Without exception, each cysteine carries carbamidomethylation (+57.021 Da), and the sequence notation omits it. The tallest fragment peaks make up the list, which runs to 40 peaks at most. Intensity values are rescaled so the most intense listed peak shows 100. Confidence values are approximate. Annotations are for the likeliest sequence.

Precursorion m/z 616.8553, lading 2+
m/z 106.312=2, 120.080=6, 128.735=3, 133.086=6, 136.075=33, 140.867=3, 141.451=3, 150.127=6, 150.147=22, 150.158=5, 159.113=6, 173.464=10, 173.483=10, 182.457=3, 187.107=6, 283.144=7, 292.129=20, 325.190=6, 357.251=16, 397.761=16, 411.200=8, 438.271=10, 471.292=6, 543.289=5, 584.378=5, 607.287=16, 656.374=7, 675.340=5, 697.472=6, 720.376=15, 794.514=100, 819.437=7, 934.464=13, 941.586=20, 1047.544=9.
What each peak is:
357.251: y3
584.378: y5
794.514: y7
397.761: y7^2
941.586: y8
471.292: y8^2
292.129: b3
325.190: internal PLN
438.271: internal PLNL
120.080: imm. F
136.075: imm. Y
Matches:
1) AGYFPLNLPIK [0.99]
Monoisotopic mass: 1231.6965 Da
Precursor error: -0.4 ppm
Share of listed intensity explained: 57%
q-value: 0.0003
Protein match: GYF domain-containing protein (mpd2, B6K087)
Residues: 361-371
Observed mass: 1231.696 Da

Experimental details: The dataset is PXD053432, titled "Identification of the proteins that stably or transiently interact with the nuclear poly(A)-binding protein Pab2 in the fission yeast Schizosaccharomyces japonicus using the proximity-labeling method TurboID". Species: Schizosaccharomyces japonicus. Sample conditions: material: vegetative cells; genotype: Pab2-TurboID fusion; treatment: bait: Pab2-TurboID proximity labeling; extract: streptavidin enrichment of biotinylated proteins. Peptides were produced with trypsin as the protease. Recorded with HCD fragmentation (instrument: Orbitrap Fusion).